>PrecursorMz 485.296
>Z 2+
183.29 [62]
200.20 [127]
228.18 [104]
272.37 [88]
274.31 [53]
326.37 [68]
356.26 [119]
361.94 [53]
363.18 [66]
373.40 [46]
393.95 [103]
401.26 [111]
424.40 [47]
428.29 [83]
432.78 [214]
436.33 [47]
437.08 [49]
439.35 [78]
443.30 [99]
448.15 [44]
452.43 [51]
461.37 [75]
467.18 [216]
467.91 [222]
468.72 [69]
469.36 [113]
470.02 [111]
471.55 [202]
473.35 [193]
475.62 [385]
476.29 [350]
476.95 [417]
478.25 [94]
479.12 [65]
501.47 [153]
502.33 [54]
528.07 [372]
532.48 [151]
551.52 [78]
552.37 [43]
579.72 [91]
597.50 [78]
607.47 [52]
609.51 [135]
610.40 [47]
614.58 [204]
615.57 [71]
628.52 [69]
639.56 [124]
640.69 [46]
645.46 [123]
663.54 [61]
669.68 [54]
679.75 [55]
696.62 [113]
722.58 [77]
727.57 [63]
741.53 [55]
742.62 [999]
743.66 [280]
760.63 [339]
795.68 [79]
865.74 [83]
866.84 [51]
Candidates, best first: {"NIQIQVVR": "near certain"}
Chemical formula: C42H76N14O12; Intensity explained: 35%; Bonds covered: 6 of 7; Order not shown by the fragments: N1-I2
Peak identities: y2 (274.31); y3 (373.40); y4 (501.47); y5 (614.58); y6 (742.62); b2 (228.18); b3 (356.26); b4 (469.36); b6 (696.62); b7 (795.68); b4-17 (452.43); a2 (200.20); prec-18^2 (476.29); y4+i (502.33); y5+i (615.57); y6+i (743.66)

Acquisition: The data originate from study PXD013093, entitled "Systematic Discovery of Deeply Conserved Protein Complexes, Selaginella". The sample originates from Selaginella moellendorffii. Recorded for this sample: run type: fraction series; material: green tissue; extract: native protein extract, size exclusion chromatography; fraction: SEC fraction 03. Digested with trypsin. Source instrument: Orbitrap Fusion Lumos. MS2 resolution: low (0.5 m/z tolerance).